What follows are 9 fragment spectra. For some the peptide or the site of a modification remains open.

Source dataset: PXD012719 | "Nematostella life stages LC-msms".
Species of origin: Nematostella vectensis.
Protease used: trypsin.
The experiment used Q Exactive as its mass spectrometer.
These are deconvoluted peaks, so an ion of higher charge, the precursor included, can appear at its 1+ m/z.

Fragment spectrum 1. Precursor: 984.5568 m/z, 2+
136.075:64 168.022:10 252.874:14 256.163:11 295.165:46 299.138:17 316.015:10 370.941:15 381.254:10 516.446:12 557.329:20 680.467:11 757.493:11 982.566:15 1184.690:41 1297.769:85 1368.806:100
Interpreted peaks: 136.08 Imm-Y, 295.17 y2+, 982.57 b11-H2O+, 1184.69 b13+, 1297.77 b14+, 1368.81 b15+
Likeliest peptide: TGTVVGSLATLLAIAAAYYL (confidence 60%)
Measured neutral mass: 1967.099 Da

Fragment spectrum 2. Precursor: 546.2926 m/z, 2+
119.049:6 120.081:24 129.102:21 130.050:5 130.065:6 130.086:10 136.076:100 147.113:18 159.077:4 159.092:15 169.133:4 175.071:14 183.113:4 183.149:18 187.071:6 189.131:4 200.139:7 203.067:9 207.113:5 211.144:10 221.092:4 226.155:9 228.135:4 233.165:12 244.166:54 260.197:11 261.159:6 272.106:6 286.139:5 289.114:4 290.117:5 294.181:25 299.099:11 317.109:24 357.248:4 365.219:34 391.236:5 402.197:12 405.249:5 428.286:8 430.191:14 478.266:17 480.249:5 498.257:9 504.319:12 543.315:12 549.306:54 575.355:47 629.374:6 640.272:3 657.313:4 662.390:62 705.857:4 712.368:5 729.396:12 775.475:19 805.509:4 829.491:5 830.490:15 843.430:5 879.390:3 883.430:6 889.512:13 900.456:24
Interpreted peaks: 129.10 y1-H2O+, 130.09 y1-NH3+, 147.11 y1+, 175.07 a2+, 203.07 b2+, 260.20 y2+, 272.11 ASM-H2O internal, 289.11 a3+, 290.12 ASM internal, 299.10 b3-H2O+, 317.11 b3+, 391.24 y3+, 402.20 a4+, 430.19 b4+, 478.27 y4+, 549.31 y5+, 662.39 y6+, 775.48 y7+, 889.51 y8+
Likeliest peptide: DSNLLASMLK (confidence 99%)
Error: +1.3 ppm; Measured neutral mass: 1090.571 Da; Order taken from the database: D1-S2

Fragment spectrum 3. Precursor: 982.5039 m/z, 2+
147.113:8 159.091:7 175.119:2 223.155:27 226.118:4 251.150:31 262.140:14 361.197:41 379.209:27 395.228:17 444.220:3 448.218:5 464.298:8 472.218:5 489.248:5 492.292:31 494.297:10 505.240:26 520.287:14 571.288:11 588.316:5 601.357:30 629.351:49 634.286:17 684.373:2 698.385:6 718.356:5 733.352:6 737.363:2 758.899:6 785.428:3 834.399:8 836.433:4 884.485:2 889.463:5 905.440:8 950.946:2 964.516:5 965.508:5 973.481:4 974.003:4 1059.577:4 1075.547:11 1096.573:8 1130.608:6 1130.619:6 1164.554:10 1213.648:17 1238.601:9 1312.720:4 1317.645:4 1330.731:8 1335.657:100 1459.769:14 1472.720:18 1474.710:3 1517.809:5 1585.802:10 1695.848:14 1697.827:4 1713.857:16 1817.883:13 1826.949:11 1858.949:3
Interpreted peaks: 147.11 y1+, 159.09 Imm-W, 223.16 a2+, 251.15 b2+, 262.14 y2+, 361.20 b3-H2O+, 379.21 b3+, 444.22 y8-H2O++, 448.22 y3+, 464.30 a4+, 472.22 VEGW internal, 492.29 b4+, 505.24 y4+, 601.36 a5+, 629.35 b5+, 634.29 y5+, 733.35 y6+, 758.90 b14++, 834.40 y7+, 889.46 b7+, 905.44 y8+, 1059.58 b9+, 1075.55 y10+, 1130.61 b10+, 1213.65 b11-H2O+, 1238.60 y11+, 1312.72 b12-H2O+, 1317.65 y12-H2O+, 1330.73 b12+, 1335.66 y12+, 1459.77 b13+, 1472.72 y13+, 1585.80 y14+, 1695.85 y15-H2O+, 1713.86 y15+, 1817.88 b16+, 1826.95 y16+
Likeliest peptide: HIQLHPYGLATVEGWDK (confidence 99%)
Error: -1.0 ppm; Measured neutral mass: 1962.993 Da; Order taken from the database: G8-L9

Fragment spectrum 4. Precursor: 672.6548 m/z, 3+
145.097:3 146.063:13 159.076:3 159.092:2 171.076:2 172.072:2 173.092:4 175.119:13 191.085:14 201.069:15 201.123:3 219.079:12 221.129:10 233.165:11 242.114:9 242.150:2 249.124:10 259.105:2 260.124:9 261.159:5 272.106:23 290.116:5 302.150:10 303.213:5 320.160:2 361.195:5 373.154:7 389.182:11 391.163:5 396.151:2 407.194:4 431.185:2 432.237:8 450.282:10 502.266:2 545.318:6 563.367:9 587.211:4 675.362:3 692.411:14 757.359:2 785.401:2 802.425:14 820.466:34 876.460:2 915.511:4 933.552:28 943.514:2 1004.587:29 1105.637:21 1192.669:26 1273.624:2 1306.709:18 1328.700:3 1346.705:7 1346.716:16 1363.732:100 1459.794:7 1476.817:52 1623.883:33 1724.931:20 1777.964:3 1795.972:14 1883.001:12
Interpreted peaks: 159.09 Imm-W, 173.09 a2+, 175.12 y1+, 361.20 y2+, 432.24 y3+, 545.32 y4+, 785.40 y6-NH3+, 802.43 y6+, 915.51 y7+, 1273.62 y10+
Likeliest peptide: EAISNPMNEDLQEIAWR (confidence 90%)
Error: +0.4 ppm; Measured neutral mass: 2014.943 Da; Order taken from the database: E1-M7, N8-D10, Q12-E13

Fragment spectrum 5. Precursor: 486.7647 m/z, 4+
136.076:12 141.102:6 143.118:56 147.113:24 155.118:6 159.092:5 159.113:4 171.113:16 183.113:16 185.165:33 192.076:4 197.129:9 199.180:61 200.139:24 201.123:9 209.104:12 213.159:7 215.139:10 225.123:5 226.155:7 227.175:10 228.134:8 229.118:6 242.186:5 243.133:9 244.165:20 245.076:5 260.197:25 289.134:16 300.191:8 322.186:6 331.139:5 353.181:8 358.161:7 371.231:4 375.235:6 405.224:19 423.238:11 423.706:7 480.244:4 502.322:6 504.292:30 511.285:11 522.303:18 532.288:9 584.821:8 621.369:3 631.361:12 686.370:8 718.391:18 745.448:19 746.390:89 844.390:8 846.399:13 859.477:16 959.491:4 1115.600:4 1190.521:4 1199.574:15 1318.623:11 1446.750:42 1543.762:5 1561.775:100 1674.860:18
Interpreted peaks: 143.12 a2+, 147.11 y1+, 159.09 Imm-W, 171.11 b2+, 226.16 y2-H2O+, 242.19 a3+, 244.17 y2+, 300.19 ISV internal, 532.29 y4+, 631.36 y5+, 718.39 y6+, 1446.75 y12+, 1543.76 y13-H2O+, 1561.78 y13+, 1674.86 y14+
Likeliest peptide: GIVIDGWRDTISVC[+57.0215]KPK (confidence 99%)
Error: -0.1 ppm; Measured neutral mass: 1943.030 Da; Order taken from the database: G1-I2, G6-I11, C14-K15

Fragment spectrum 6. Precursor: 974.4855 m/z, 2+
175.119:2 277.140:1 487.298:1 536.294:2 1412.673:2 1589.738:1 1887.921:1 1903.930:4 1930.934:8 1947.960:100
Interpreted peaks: 175.12 y1+, 277.14 b2-NH3+, 487.30 y4+, 536.29 b4+, 1412.67 y12+, 1589.74 b13+, 1947.96 parent+
Likeliest peptide: HRIEHC[+57.0215]GLMTPEQIAR (confidence 90%)
Error: -0.1 ppm; Measured neutral mass: 1946.956 Da; Order taken from the database: H1-E4, H5-E12, I14-A15

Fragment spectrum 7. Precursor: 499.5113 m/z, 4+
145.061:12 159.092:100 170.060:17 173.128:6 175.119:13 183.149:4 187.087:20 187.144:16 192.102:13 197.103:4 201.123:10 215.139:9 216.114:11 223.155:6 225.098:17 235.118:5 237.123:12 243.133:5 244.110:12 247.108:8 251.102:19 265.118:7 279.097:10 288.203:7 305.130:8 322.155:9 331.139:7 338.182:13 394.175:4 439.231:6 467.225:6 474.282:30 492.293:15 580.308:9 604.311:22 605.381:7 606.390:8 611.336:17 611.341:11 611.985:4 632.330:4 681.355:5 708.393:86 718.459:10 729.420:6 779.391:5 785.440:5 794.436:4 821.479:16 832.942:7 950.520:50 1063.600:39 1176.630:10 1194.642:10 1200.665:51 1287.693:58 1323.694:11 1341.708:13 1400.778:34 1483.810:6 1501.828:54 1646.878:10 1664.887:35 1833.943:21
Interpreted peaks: 145.06 b2+, 159.09 Imm-W, 173.13 LS-CO internal, 175.12 y1+, 187.14 TL-CO internal, 197.10 SH-CO internal, 201.12 LS internal, 215.14 TL internal, 216.11 GW-CO internal, 225.10 SH internal, 235.12 PH internal, 237.12 YT-CO internal, 243.13 IE internal, 244.11 GW internal, 247.11 YT-H2O internal, 265.12 YT internal, 288.20 y2+, 331.14 b3+, 338.18 LSH internal, 439.23 TLSH internal, 467.23 SHIE internal, 474.28 y3+, 611.34 y4+, 708.39 y5+, 821.48 y6+, 832.94 y13++, 950.52 y7+, 1063.60 y8+, 1200.67 y9+, 1287.69 y10+, 1400.78 y11+, 1483.81 y12-H2O+, 1501.83 y12+, 1646.88 y13-H2O+, 1664.89 y13+, 1833.94 y14-NH3+
Likeliest peptide: SGWYTLSHIELPHWLR (confidence 99%)
Error: -0.1 ppm; Measured neutral mass: 1994.016 Da; Order taken from the database: S1-G2

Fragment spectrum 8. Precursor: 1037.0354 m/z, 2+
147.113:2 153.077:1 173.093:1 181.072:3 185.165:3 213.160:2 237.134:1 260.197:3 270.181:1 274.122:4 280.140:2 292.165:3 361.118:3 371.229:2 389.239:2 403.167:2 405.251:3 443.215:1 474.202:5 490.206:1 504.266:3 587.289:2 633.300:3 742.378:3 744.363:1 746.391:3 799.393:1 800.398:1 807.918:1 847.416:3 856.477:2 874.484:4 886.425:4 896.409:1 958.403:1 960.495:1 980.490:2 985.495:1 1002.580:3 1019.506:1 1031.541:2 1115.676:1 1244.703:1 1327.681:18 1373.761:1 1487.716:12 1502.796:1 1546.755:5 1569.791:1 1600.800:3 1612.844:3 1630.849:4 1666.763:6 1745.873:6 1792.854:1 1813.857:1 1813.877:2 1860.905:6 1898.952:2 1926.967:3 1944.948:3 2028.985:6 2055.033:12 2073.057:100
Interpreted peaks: 147.11 y1+, 185.17 a2+, 213.16 b2+, 260.20 y2+, 371.23 y3-H2O+, 389.24 y3+, 443.22 b4+, 504.27 y4+, 633.30 y5+, 746.39 y6+, 856.48 y7-H2O+, 874.48 y7+, 958.40 b8+, 980.49 y16++, 1002.58 y8+, 1115.68 y9+, 1244.70 y10+, 1327.68 b11+, 1373.76 y11+, 1502.80 y12+, 1569.79 b13+, 1612.84 y13-H2O+, 1630.85 y13+, 1745.87 y14+, 1813.88 b15+, 1860.91 y15+, 1898.95 a16+, 1926.97 b16+, 2073.06 parent+
Likeliest peptide: LVDDQEEEIKKLEDELK (confidence 99%)
Error: +1.8 ppm; Measured neutral mass: 2072.056 Da; Order taken from the database: none

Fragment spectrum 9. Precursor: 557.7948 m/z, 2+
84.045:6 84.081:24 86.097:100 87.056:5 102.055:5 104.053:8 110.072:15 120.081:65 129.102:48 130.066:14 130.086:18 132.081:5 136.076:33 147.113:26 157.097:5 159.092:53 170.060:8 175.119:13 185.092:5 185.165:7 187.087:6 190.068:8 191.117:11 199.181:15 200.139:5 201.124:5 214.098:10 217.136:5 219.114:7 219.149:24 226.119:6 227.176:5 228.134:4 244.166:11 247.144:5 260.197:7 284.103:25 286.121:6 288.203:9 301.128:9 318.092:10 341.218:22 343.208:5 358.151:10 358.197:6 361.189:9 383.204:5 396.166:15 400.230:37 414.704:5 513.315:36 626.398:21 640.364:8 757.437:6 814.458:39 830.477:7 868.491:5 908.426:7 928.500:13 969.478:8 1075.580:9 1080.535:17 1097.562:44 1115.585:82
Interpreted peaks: 86.10 Imm-L/I, 87.06 Imm-N, 104.05 Imm-M, 159.09 Imm-W, 175.12 y1+, 226.12 GPA internal, 284.10 b2-NH3+, 301.13 b2+, 343.21 y3+, 358.15 b3+, 383.20 y4-NH3+, 400.23 y4+, 513.32 y5+, 626.40 y6+, 757.44 y7+, 814.46 y8+, 928.50 y9+
Likeliest peptide: WNGMILGPAR (confidence 99%)
Error: -0.3 ppm; Measured neutral mass: 1113.575 Da; Order taken from the database: P8-A9